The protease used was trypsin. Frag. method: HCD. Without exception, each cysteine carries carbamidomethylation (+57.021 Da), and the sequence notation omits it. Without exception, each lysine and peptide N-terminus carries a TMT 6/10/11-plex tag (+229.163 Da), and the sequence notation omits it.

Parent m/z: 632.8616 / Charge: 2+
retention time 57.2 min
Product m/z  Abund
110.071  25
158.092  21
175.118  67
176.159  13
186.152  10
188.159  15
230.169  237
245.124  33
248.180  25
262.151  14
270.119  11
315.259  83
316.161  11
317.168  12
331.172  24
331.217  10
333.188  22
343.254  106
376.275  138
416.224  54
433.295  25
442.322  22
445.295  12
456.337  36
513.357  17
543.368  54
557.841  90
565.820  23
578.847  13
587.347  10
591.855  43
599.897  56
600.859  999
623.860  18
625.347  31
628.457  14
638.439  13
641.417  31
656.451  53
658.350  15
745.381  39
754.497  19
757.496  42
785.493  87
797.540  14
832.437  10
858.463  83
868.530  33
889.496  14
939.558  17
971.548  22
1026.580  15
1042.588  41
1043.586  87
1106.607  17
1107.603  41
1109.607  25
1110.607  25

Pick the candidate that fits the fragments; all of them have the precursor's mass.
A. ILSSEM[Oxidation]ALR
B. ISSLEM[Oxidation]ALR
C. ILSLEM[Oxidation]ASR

C, i.e. ILSLEM[Oxidation]ASR.

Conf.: very strong
Peak annotations: y(1) = 175.12, y(2) = 262.15, y(3) = 333.19, b(1) = 343.25, b(2) = 456.34, b(3) = 543.37, b(4) = 656.45, b(5) = 785.49, y(1)-NH3 = 158.09, y(2)-NH3 = 245.12, y(3)-NH3 = 316.16, y(4)-CH4SO = 416.22, y(6)-CH4SO = 658.35, y(7)-CH4SO = 745.38, y(8)-CH4SO = 858.46, b(4)-H2O = 638.44, b(6)-CH4SO = 868.53, a(1) = 315.26, a(4) = 628.46, a(5) = 757.50, precursor-CH4SO²⁺ = 600.86, cleaved tag = 230.17